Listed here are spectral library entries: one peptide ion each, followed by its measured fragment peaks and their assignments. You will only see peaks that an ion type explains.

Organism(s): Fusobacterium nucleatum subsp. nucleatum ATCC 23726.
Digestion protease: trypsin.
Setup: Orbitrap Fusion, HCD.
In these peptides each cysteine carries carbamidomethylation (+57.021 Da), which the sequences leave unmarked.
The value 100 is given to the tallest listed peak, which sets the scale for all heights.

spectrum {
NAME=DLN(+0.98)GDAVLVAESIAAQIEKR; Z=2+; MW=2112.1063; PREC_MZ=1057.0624
171.113	5 <internal AV>
173.056	2 <internal N(+0.98)G>
175.119	18 <y_1>
185.129	2 <internal IA>
185.165	3 <internal VL-CO>
187.072	2 <internal DA>
201.124	21 <a_2>
213.160	4 <internal VL>
229.119	15 <b_2>
242.151	2 <internal QI>
244.093	8 <internal GDA>
284.197	7 <internal AVL>
286.140	10 <internal LN(+0.98)G>
288.083	15 <internal N(+0.98)GD>
300.156	4 <internal VAE>
303.215	22 <y_2>
343.162	7 <internal GDAV>
344.146	5 <b_3>
359.121	19 <internal N(+0.98)GDA>
383.157	4 <b_4-H2O>
399.225	5 <internal DAVL>
401.168	10 <b_4>
432.257	7 <y_3>
498.184	10 <b_5-H2O>
516.195	14 <b_5>
545.342	6 <y_4>
559.237	5 <a_6>
569.222	11 <b_6-H2O>
587.233	32 <b_6>
608.341	2 <y_11++>
656.376	2 <y_5-NH3>
658.306	6 <a_7>
668.291	9 <b_7-H2O>
673.401	6 <y_5>
686.301	27 <b_7>
727.413	2 <y_6-NH3>
744.439	16 <y_6>
781.377	4 <b_8-H2O>
798.450	3 <y_7-NH3>
799.386	11 <b_8>
815.476	27 <y_7>
898.452	3 <b_9>
928.560	13 <y_8>
998.571	2 <y_9-NH3>
1015.592	37 <y_9>
1126.627	3 <y_10-H2O>
1144.634	36 <y_10>
1198.650	6 <y_11-NH3>
1215.672	100 <y_11>
1296.723	2 <y_12-H2O>
1297.719	3 <y_12-NH3>
1314.740	70 <y_12>
1409.811	2 <y_13-H2O>
1410.804	4 <y_13-NH3>
1427.825	67 <y_13>
1526.893	16 <y_14>
1597.932	4 <y_15>
}
Certainty: 90%

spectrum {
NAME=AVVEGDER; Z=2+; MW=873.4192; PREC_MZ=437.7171
102.055	8 <immonium E>
112.087	3 <immonium R-NH3>
143.118	83 <a_2>
158.093	6 <y_1-NH3>
159.077	3 <internal EG-CO>
171.113	37 <b_2>
171.149	4 <internal VV-CO>
175.119	35 <y_1>
187.072	3 <internal EG>
199.144	2 <internal VV>
201.124	14 <internal VE-CO>
229.119	8 <internal VE>
245.078	3 <internal DE>
270.182	2 <b_3>
284.088	3 <internal EGD-H2O>
286.153	2 <y_2-H2O>
287.136	7 <y_2-NH3>
302.099	2 <internal EGD>
304.162	100 <y_2>
402.163	4 <y_3-NH3>
459.185	3 <y_4-NH3>
476.211	26 <y_4>
587.244	6 <y_5-H2O>
605.254	36 <y_5>
704.323	48 <y_6>
803.390	2 <y_7>
}
Certainty: 99%

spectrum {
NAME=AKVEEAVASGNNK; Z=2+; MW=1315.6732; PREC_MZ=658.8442
129.102	100 <y_1-H2O>
130.086	8 <y_1-NH3>
147.113	9 <y_1>
183.113	6 <b_2-NH3>
200.140	39 <b_2>
229.119	7 <internal VE>
244.129	6 <y_2-NH3>
261.157	9 <y_2>
281.198	11 <b_3-H2O>
299.208	18 <b_3>
375.200	7 <y_3>
429.200	8 <internal VEEA>
432.222	6 <y_4>
519.253	28 <y_5>
559.274	18 <y_11++>
590.291	31 <y_6>
689.357	9 <y_7>
760.397	23 <y_8>
889.438	16 <y_9>
1018.481	32 <y_10>
1117.553	29 <y_11>
}
Certainty: 99%